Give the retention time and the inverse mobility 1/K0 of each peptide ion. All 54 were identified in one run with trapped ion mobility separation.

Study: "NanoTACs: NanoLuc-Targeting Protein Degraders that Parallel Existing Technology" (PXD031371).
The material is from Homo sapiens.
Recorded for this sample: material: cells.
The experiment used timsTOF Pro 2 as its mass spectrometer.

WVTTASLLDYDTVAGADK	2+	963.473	96.1	1.129
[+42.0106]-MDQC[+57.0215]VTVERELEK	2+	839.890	75.3	1.048
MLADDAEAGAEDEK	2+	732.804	47.7	0.959
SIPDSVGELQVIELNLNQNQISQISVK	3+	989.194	107.7	1.049
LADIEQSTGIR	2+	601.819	55.5	0.864
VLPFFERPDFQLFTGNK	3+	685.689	104.5	0.891
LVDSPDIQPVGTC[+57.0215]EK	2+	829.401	61.3	1.030
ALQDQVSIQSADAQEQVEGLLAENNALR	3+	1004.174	102.7	1.045
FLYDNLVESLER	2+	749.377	102.1	0.998
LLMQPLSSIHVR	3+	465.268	77.5	0.781
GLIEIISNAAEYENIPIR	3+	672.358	109.5	0.917
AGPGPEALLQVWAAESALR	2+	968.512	110.1	1.135
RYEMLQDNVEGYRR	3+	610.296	51.9	0.873
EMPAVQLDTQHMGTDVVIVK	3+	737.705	88.2	0.894
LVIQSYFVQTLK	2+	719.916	93.9	1.007
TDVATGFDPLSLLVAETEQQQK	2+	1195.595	112.2	1.265
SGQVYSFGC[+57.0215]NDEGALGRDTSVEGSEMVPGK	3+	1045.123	81.0	1.007
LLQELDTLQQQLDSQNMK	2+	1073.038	96.2	1.194
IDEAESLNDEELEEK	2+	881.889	63.2	1.054
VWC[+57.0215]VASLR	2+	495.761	66.8	0.824
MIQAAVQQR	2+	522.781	37.9	0.847
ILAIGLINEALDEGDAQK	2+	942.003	105.3	1.102
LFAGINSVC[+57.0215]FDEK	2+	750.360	86.4	0.997
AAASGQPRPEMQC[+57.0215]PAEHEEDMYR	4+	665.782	50.7	0.884
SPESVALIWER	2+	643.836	84.7	0.911
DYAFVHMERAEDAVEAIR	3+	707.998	87.4	0.964
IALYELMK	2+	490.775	83.8	0.831
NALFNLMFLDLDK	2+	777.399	112.8	1.029
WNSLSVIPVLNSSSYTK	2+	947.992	98.6	1.122
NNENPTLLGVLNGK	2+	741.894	82.4	0.981
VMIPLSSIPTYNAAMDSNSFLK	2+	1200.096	106.4	1.278
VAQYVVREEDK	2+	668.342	36.2	0.955
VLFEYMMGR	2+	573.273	87.7	0.866
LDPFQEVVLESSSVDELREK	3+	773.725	99.9	0.992
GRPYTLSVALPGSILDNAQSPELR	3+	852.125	96.8	0.986
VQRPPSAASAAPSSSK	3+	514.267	14.5	0.769
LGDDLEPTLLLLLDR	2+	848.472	113.6	1.055
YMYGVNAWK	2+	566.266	67.6	0.861
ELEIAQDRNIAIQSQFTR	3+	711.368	78.1	0.875
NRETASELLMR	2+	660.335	48.0	0.924
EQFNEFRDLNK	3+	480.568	56.2	0.749
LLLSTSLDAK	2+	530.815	68.3	0.860
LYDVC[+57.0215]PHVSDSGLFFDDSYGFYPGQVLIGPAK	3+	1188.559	109.4	1.107
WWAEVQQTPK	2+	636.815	64.8	0.943
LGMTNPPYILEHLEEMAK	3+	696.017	103.4	0.950
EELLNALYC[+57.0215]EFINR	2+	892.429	110.4	1.101
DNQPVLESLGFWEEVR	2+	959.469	108.3	1.112
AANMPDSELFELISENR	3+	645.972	104.0	0.862
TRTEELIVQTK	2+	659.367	41.2	0.961
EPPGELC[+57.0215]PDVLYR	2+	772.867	78.1	0.987
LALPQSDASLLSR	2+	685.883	80.2	0.969
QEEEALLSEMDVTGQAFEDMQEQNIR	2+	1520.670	107.0	1.412
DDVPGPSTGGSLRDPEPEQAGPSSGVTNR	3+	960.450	61.8	0.965
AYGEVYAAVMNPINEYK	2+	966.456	93.8	1.200